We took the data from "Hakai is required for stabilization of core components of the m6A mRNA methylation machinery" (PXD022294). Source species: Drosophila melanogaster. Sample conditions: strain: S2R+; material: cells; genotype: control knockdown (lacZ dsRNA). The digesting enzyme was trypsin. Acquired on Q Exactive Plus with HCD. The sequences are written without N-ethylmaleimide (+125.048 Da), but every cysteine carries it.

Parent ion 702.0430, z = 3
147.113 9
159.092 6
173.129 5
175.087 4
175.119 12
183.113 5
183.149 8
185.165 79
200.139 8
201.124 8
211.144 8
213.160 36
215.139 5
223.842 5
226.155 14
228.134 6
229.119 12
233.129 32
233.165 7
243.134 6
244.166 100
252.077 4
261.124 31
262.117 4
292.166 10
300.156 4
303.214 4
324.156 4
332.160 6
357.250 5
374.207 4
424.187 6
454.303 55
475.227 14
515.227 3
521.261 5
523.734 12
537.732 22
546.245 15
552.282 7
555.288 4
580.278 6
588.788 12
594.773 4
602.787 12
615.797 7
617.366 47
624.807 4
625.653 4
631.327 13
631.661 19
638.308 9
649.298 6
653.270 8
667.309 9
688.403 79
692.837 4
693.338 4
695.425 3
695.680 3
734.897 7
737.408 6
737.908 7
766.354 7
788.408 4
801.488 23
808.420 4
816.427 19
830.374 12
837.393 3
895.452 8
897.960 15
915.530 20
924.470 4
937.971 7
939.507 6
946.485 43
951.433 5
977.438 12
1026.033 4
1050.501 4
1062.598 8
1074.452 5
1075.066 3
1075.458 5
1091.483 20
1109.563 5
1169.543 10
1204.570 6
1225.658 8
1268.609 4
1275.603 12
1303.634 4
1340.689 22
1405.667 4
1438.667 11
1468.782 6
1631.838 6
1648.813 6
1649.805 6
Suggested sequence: VLPYYKDYFNIAYPLPK
Conf.: 0.99
Runners-up: none close
Modified residues: none
Calculated mass: 2103.1081 Da
Precursor mass error: -0.4 ppm
Neutral mass: 2103.107 Da
Fragment assignments: 147.113 (y1), 183.149 (int. LP-CO), 185.165 (a2), 200.139 (int. NI-CO), 211.144 (int. LP), 213.160 (b2), 226.155 (y2-H2O), 228.134 (int. NI), 233.129 (int. PY-CO), 244.166 (y2), 261.124 (int. PY), 262.117 (int. FN), 292.166 (int. YK), 332.160 (int. AYP), 357.250 (y3), 374.207 (b6-NH3^2+), 424.187 (int. PYY), 454.303 (y4), 552.282 (int. PYYK), 617.366 (y5), 631.327 (y15^3+), 631.661 (y15^3+ iso1), 667.309 (int. PYYKD), 688.403 (y6), 734.897 (y12^2+), 801.488 (y7), 816.427 (y13^2+), 830.374 (int. PYYKDY), 897.960 (y14^2+), 915.530 (y8), 937.971 (y15-NH3^2+), 946.485 (y15^2+), 1062.598 (y9), 1225.658 (y10), 1303.634 (b10), 1340.689 (y11), 1468.782 (y12), 1631.838 (y13)